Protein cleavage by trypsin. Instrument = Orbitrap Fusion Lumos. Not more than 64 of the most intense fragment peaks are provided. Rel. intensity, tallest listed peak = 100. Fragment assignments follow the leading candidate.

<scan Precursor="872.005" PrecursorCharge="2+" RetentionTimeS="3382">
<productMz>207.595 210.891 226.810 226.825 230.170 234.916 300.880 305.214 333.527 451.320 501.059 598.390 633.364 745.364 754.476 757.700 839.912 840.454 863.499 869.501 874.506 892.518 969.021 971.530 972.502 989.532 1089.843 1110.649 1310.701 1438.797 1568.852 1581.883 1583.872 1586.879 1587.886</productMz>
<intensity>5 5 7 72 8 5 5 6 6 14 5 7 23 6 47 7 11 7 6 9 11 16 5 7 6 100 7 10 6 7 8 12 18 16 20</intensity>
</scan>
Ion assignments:
989.532: b7+
754.476: y4+
633.364: b3+
451.320: y1+
874.506: b6+
1110.649: y8+
869.501: y5+
598.390: y2+
971.530: b7-H2O+
863.499: precursor-NH3++
972.502: b7-NH3+
305.214: tag ion
Candidates, best first:
* [TMTpro]-RGDAGLN[Deamidated]GVFK[TMTpro] (confidence 99%)
Calculated mass: 1741.9972 Da; Share of listed intensity explained: 48%; Cleavages seen: 5 of 10; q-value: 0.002; From protein: DNA-directed RNA polymerase subunit beta (rpoB, Q6MJ09); Measured neutral mass: 1741.995 Da; Residues whose order the peaks leave open: R1-D3, A4-L6, G8-V9